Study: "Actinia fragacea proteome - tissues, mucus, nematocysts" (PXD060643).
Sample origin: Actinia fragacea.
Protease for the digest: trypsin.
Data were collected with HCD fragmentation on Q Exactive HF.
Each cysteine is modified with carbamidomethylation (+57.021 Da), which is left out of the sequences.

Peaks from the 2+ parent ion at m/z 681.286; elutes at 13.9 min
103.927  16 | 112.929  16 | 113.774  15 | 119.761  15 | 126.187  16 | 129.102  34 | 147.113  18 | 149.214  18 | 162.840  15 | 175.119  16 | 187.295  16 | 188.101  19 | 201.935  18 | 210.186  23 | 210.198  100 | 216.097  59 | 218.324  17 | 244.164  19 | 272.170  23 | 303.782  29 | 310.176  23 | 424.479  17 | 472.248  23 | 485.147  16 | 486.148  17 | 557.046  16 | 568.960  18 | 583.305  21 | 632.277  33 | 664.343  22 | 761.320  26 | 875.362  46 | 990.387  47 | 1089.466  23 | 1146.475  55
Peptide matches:
1. NTGVDNECEAPR (near certain)
Monoisotopic mass: 1360.5677 Da
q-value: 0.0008
Explained peaks: y1 (175.119), a2 (188.101), b2 (216.097), y2 (272.170), y4 (472.248), y5 (632.277), y6 (761.320), y7 (875.362), y8 (990.387), y10 (1146.475)